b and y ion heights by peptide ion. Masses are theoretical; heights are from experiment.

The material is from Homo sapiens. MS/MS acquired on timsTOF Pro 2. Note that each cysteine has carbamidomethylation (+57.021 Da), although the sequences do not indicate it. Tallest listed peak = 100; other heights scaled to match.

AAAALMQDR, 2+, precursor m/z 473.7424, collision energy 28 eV
285.156 48 b4
398.240 97 b5
549.245 89 y4
662.329 88 y5
733.366 67 y6
804.403 100 y7
875.440 55 y8

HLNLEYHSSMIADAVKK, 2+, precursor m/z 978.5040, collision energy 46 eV
445.313 67 y4
478.277 66 b4
607.320 100 b5
631.377 100 y6
770.383 69 b6
907.442 53 b7
962.534 99 y9
1049.566 42 y10
1186.625 90 y11
1349.688 70 y12
1511.695 77 b13

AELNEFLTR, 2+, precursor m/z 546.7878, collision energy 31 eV
276.167 8 y2
314.171 14 b3
389.251 24 y3
428.214 8 b4
536.319 48 y4
557.257 12 b5
665.362 75 y5
704.325 4 b6
779.405 100 y6
817.409 8 b7
892.489 100 y7
918.457 9 b8
1021.531 5 y8

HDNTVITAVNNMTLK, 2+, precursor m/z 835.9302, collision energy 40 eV
567.252 90 b5
606.328 45 y5
680.336 71 b6
781.384 95 b7
852.421 49 b8
890.476 54 y8
951.489 100 b9
991.524 53 y9
1104.608 67 y10
1304.724 78 y12

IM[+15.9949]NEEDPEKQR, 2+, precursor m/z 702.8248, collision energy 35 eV
261.127 57 b2
504.212 68 b4
560.315 27 y4
633.255 27 b5
657.368 100 y5
748.282 58 b6
772.395 50 y6
901.437 98 y7
1144.523 35 y9
1230.531 57 b10
1291.558 53 y10